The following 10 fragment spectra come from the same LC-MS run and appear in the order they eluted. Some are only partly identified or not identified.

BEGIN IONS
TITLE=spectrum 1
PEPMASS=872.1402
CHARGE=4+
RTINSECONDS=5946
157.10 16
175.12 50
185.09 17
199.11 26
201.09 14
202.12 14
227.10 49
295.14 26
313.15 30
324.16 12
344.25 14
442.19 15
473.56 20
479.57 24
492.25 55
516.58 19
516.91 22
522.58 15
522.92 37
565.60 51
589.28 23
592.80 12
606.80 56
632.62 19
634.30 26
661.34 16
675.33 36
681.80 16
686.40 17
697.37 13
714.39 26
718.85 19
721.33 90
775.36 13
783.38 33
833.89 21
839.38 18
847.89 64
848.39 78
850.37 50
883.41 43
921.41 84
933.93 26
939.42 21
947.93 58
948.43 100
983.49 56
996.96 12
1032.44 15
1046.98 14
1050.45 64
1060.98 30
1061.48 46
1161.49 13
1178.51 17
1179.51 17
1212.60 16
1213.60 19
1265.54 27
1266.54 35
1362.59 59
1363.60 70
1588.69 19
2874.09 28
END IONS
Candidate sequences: {"(tmt)-RC(cam)PAPGDTQHSEEAEPEPSQEAESGSWER picked at isotope +3": "high"}
Monoisotopic mass: 3481.5280 Da
Bonds covered: 18 of 28
Protein's organism: Homo sapiens
Fragment ions: 175.12 y1, 634.30 y5, 721.33 y6, 850.37 y7, 921.41 y8, 1050.45 y9, 1178.51 y10, 1265.54 y11, 1362.59 y12, 681.80 y12++, 1588.69 y14, 714.39 b4, 983.49 b7, 492.25 b7++, 1212.60 b9, 606.80 b9++, 675.33 b10++, 718.85 b11++, 479.57 b11+++, 783.38 b12++, 522.58 b12+++, 847.89 b13++, 565.60 b13+++, 883.41 b14++, 589.28 b14+++, 947.93 b15++, 1060.98 b17++, 1032.44 y9-H2O, 1161.49 y10-NH3, 697.37 b4-NH3, 839.38 b13-NH3++, 939.42 b15-NH3++, 686.40 a4, 157.10 PS-CO internal, 185.09 PS internal, 199.11 EP-CO internal, 201.09 EA internal, 227.10 EP internal, 295.14 PSQ-H2O internal, 313.15 PSQ internal, 324.16 PEP internal, 442.19 EPSQ internal, 522.92 b12+++ M+1, 848.39 b13++ M+1, 948.43 b15++ M+1, 1061.48 b17++ M+1, 1179.51 y10 M+1, 1213.60 b9 M+1, 1266.54 y11 M+1, 1363.60 y12 M+1

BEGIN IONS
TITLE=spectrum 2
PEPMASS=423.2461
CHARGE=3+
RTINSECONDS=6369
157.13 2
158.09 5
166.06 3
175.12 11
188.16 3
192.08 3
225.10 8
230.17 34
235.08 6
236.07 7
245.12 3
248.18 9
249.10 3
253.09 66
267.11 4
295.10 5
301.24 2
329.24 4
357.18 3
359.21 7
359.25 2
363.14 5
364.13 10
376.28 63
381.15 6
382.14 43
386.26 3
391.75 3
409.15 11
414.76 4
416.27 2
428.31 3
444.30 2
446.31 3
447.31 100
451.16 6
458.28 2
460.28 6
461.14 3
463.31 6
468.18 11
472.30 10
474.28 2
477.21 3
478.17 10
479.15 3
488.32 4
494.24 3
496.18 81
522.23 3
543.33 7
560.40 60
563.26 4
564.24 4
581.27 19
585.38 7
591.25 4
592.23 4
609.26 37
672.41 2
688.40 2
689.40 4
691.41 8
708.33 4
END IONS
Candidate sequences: {"DHENIVIAK(tmt)": "high"}
Monoisotopic mass: 1266.7135 Da
Bonds covered: 7 of 8
Protein's organism: Homo sapiens
Fragment ions: 376.28 y1, 447.31 y2, 560.40 y3, 253.09 b2, 382.14 b3, 496.18 b4, 609.26 b5, 708.33 b6, 359.25 y1-NH3, 235.08 b2-H2O, 364.13 b3-H2O, 478.17 b4-H2O, 479.15 b4-NH3, 591.25 b5-H2O, 592.23 b5-NH3, 225.10 a2, 468.18 a4, 581.27 a5, 249.10 HE-H2O internal, 267.11 HE internal, 357.18 ENI internal, 363.14 HEN-H2O internal, 381.15 HEN internal, 494.24 HENI internal, 230.17 cleaved tag

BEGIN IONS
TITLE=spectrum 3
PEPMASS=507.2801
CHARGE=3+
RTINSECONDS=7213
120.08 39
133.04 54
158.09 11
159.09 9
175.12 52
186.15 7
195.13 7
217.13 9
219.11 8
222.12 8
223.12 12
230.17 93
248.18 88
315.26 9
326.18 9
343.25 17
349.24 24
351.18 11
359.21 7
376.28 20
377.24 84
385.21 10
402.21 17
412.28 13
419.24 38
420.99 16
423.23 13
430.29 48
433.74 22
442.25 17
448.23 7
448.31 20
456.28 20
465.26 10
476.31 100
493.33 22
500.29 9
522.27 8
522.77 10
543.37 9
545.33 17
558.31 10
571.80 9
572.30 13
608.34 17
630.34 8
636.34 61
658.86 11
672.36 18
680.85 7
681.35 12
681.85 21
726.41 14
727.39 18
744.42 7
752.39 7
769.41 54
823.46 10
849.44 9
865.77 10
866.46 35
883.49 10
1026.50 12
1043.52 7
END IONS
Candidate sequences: {"(tmt)-FVC(cam)PPNRPFR picked at isotope +1": "high"}
Monoisotopic mass: 1517.8128 Da
Bonds covered: 5 of 9
Protein's organism: Homo sapiens
Fragment ions: 175.12 y1, 419.24 y3, 883.49 y7, 442.25 y7++, 1043.52 y8, 522.27 y8++, 571.80 y9++, 377.24 b1, 476.31 b2, 636.34 b3, 158.09 y1-NH3, 402.21 y3-NH3, 558.31 y4-NH3, 672.36 y5-NH3, 769.41 y6-NH3, 385.21 y6-NH3++, 866.46 y7-NH3, 433.74 y7-NH3++, 1026.50 y8-NH3, 349.24 a1, 448.31 a2, 608.34 a3, 465.26 PPNR internal, 120.08 F immonium, 133.04 C(cam) immonium, 230.17 cleaved tag, 522.77 y8++ M+1, 572.30 y9++ M+1

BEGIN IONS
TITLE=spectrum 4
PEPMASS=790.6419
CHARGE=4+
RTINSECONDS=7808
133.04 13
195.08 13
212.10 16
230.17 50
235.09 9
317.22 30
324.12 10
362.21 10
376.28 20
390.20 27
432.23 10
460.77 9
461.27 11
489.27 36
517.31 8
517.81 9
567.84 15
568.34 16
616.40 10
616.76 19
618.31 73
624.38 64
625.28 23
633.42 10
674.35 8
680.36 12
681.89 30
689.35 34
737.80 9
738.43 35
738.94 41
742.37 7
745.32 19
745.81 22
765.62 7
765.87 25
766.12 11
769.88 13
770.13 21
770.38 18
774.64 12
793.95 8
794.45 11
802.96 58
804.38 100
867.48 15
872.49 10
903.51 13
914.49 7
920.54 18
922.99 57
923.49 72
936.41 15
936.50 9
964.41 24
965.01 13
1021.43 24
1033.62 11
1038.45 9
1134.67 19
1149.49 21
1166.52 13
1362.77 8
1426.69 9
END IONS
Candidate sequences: {"(tmt)-C(cam)VEADC(cam)GQM(ox)QEELDLTISAETRK(tmt) picked at isotope +2": "fairly high"}
Monoisotopic mass: 3156.5143 Da
Bonds covered: 18 of 22
Protein's organism: Homo sapiens
Fragment ions: 376.28 y1, 633.42 y3, 317.22 y3++, 920.54 y6, 460.77 y6++, 1033.62 y7, 517.31 y7++, 1134.67 y8, 567.84 y8++, 624.38 y9++, 1362.77 y10, 681.89 y10++, 738.43 y11++, 802.96 y12++, 867.48 y13++, 390.20 b1, 489.27 b2, 618.31 b3, 689.35 b4, 804.38 b5, 964.41 b6, 1021.43 b7, 1149.49 b8, 616.40 y3-NH3, 903.51 y6-NH3, 793.95 y12-H2O++, 922.99 y14-NH3++, 362.21 a1, 461.27 a2, 936.41 a6, 133.04 C(cam) immonium, 230.17 cleaved tag, 517.81 y7++ M+1, 568.34 y8++ M+1, 738.94 y11++ M+1, 794.45 y12-H2O++ M+1, 923.49 y14-NH3++ M+1

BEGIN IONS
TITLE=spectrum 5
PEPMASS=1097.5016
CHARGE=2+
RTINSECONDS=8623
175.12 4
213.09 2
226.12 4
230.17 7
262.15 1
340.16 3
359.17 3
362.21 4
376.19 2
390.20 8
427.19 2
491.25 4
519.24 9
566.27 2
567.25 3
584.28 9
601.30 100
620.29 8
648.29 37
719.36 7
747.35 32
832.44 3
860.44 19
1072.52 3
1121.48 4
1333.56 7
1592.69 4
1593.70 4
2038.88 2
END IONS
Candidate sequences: {"(tmt)-C(cam)EEVIPDEEFDPQNSR picked at isotope +1": "high"}
Monoisotopic mass: 2191.9895 Da
Bonds covered: 10 of 15
Protein's organism: Homo sapiens
Fragment ions: 175.12 y1, 262.15 y2, 376.19 y3, 601.30 y5, 1121.48 y9, 1333.56 y11, 390.20 b1, 519.24 b2, 648.29 b3, 747.35 b4, 860.44 b5, 1072.52 b7, 1592.69 b11, 359.17 y3-NH3, 584.28 y5-NH3, 362.21 a1, 491.25 a2, 620.29 a3, 719.36 a4, 832.44 a5, 213.09 PD internal, 226.12 PQ internal, 340.16 PQN internal, 427.19 PQNS internal, 230.17 cleaved tag, 1593.70 b11 M+1

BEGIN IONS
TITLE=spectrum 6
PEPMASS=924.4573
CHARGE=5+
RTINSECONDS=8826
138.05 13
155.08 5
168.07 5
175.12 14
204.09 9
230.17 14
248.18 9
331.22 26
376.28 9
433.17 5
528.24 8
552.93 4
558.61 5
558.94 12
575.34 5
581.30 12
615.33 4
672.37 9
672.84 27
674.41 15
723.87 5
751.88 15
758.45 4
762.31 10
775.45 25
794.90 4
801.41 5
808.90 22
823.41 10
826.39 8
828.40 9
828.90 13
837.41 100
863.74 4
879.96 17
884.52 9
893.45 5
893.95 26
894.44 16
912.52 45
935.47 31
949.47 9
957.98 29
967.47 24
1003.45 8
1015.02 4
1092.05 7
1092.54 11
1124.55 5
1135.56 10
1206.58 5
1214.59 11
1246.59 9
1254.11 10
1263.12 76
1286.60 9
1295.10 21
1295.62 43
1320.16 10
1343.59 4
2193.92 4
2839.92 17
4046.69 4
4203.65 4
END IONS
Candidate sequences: {"(tmt)-TPFVTHPGYDTGNGIQLPGTSGQQPSVGQQM(ox)IFEEHGFRR picked at isotope +2": "medium", "(tmt)-TPFVTHPGYDTGNGIQLPGTSGQQP(ox)SVGQQMIFEEHGFRR picked at isotope +2": "very low"}
These differ only in where the modification sits.
Fragment ions, assuming the first: 175.12 y1, 672.37 y5, 801.41 y6, 967.47 y16++, 1246.59 y22++, 1295.10 y23++, 863.74 y23+++, 331.22 b1, 575.34 b3, 674.41 b4, 775.45 b5, 912.52 b6, 615.33 b9++, 672.84 b10++, 751.88 b12++, 808.90 b13++, 837.41 b14++, 893.95 b15++, 957.98 b16++, 935.47 y16-CH4SO++, 1214.59 y22-CH4SO++, 1263.12 y23-CH4SO++, 1286.60 y23-NH3++, 828.40 b14-H2O++, 828.90 b14-NH3++, 949.47 b16-NH3++, 884.52 a6, 155.08 PG internal, 433.17 PGYD internal, 528.24 PGTSGQ internal, 230.17 cleaved tag, 1295.62 y23++ M+1

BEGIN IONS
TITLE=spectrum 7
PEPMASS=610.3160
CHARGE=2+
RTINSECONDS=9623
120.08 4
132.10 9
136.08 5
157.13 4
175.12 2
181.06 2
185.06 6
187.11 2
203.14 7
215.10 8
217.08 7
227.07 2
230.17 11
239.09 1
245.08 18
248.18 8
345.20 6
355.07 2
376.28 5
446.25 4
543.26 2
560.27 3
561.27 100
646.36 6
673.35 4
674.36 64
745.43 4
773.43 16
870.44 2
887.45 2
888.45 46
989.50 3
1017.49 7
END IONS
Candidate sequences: {"(tmt)-DTDIVDEAI": "high"}
Monoisotopic mass: 1218.6183 Da
Bonds covered: 8 of 8
Protein's organism: Homo sapiens
Fragment ions: 132.10 y1, 203.14 y2, 345.20 b1, 446.25 b2, 561.27 b3, 674.36 b4, 773.43 b5, 888.45 b6, 1017.49 b7, 543.26 b3-H2O, 870.44 b6-H2O, 646.36 a4, 745.43 a5, 989.50 a7, 187.11 VD-CO internal, 215.10 VD internal, 217.08 TD internal, 227.07 DE-H2O internal, 245.08 DE internal, 230.17 cleaved tag

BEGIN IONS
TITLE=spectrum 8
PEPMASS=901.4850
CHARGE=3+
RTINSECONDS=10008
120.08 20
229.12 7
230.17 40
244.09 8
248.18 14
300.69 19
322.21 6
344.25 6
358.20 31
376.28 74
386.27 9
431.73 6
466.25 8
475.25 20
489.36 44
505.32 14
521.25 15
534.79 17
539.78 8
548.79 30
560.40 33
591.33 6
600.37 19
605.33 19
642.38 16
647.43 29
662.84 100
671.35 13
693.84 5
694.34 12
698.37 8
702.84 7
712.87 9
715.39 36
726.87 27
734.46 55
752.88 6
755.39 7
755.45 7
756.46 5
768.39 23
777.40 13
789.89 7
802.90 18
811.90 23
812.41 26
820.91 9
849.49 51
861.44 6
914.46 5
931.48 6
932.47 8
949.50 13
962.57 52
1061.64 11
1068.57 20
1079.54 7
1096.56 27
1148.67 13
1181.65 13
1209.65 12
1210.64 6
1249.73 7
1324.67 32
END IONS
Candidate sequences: {"(tmt)-RVDDFSFIDQTSVLDSSALK(tmt) picked at isotope +1": "high"}
Monoisotopic mass: 2700.4376 Da
Bonds covered: 18 of 19
Protein's organism: Homo sapiens
Fragment ions: 376.28 y1, 489.36 y2, 560.40 y3, 647.43 y4, 734.46 y5, 849.49 y6, 962.57 y7, 1061.64 y8, 1148.67 y9, 1249.73 y10, 386.27 b1, 600.37 b3, 300.69 b3++, 715.39 b4, 358.20 b4++, 431.73 b5++, 949.50 b6, 475.25 b6++, 1096.56 b7, 548.79 b7++, 1209.65 b8, 605.33 b8++, 1324.67 b9, 662.84 b9++, 726.87 b10++, 777.40 b11++, 820.91 b12++, 698.37 b4-NH3, 931.48 b6-H2O, 932.47 b6-NH3, 466.25 b6-H2O++, 1079.54 b7-NH3, 539.78 b7-H2O++, 768.39 b11-H2O++, 811.90 b12-H2O++, 861.44 b13-H2O++, 1068.57 a7, 1181.65 a8, 229.12 ID internal, 244.09 DQ internal, 120.08 F immonium, 230.17 cleaved tag, 812.41 b12-H2O++ M+1

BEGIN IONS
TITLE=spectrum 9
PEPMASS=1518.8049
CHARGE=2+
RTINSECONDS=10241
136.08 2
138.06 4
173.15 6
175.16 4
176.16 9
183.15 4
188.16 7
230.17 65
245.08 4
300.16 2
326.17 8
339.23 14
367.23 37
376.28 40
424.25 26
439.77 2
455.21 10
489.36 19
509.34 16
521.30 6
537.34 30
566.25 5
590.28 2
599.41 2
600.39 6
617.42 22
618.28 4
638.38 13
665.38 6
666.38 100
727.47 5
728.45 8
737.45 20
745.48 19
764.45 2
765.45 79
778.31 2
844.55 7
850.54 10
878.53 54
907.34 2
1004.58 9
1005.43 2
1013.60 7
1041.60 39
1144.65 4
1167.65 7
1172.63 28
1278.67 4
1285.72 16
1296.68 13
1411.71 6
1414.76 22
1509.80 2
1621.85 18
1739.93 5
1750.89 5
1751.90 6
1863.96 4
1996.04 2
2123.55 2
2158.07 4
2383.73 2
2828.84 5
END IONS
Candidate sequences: {"(tmt)-HGLEVIYMIEPIDEYC(cam)VQQLK(tmt) picked at isotope +1": "high"}
Monoisotopic mass: 3034.5913 Da
Bonds covered: 19 of 20
Protein's organism: Homo sapiens
Fragment ions: 376.28 y1, 489.36 y2, 617.42 y3, 745.48 y4, 844.55 y5, 1004.58 y6, 1167.65 y7, 1296.68 y8, 1411.71 y9, 1621.85 y11, 1750.89 y12, 1863.96 y13, 2158.07 y15, 367.23 b1, 424.25 b2, 537.34 b3, 666.38 b4, 765.45 b5, 878.53 b6, 1041.60 b7, 1172.63 b8, 1285.72 b9, 1414.76 b10, 1739.93 b13, 599.41 y3-H2O, 600.39 y3-NH3, 727.47 y4-H2O, 728.45 y4-NH3, 1278.67 y8-H2O, 339.23 a1, 509.34 a3, 638.38 a4, 737.45 a5, 850.54 a6, 1013.60 a7, 1509.80 precursor-NH3++, 245.08 DE internal, 300.16 GLE internal, 326.17 PID internal, 455.21 EPID internal, 618.28 PIDEY internal, 778.31 PIDEYC(cam) internal, 136.08 Y immonium, 230.17 cleaved tag, 1751.90 y12 M+1

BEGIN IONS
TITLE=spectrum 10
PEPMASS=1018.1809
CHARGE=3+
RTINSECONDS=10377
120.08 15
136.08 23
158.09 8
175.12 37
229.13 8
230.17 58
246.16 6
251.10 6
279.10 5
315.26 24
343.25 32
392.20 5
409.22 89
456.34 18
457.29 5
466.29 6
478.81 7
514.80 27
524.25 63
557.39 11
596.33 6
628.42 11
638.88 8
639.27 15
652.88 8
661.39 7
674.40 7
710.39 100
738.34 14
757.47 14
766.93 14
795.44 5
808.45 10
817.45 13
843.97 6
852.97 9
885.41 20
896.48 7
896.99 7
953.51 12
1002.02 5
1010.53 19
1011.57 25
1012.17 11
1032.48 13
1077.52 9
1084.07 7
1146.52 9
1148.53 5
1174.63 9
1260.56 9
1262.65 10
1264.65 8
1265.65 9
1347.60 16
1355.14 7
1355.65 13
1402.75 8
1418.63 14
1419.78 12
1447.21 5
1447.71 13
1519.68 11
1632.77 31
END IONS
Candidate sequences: {"(tmt)-ILTAERDYLDLTASNNFFVDDYAR picked at isotope +1": "high"}
Monoisotopic mass: 3050.5188 Da
Bonds covered: 23 of 23
Protein's organism: Homo sapiens
Fragment ions: 175.12 y1, 246.16 y2, 409.22 y3, 524.25 y4, 639.27 y5, 738.34 y6, 885.41 y7, 1032.48 y8, 1146.52 y9, 1260.56 y10, 1347.60 y11, 1418.63 y12, 1519.68 y13, 1632.77 y14, 1355.14 y23++, 343.25 b1, 456.34 b2, 557.39 b3, 628.42 b4, 757.47 b5, 457.29 b6++, 514.80 b7++, 596.33 b8++, 652.88 b9++, 1419.78 b10, 710.39 b10++, 766.93 b11++, 817.45 b12++, 852.97 b13++, 953.51 b15++, 1010.53 b16++, 1084.07 b17++, 1264.65 b20++, 158.09 y1-NH3, 229.13 y2-NH3, 392.20 y3-NH3, 1011.57 b7-NH3, 1174.63 b8-NH3, 1402.75 b10-NH3, 808.45 b12-H2O++, 843.97 b13-H2O++, 1002.02 b16-NH3++, 315.26 a1, 1012.17 precursor-NH3+++, 251.10 DY-CO internal, 279.10 DY internal, 120.08 F immonium, 136.08 Y immonium, 230.17 cleaved tag, 1355.65 y23++ M+1

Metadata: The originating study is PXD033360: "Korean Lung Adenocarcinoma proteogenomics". Species: Homo sapiens. The sample: material: lung tissue; clinical group: never-smoker lung adenocarcinoma without EGFR or ALK alteration; extract: tryptic peptides, high-pH reversed-phase fraction, global proteome; fraction: 18. The sample was digested using trypsin. Spectra were recorded on Q Exactive using HCD fragmentation.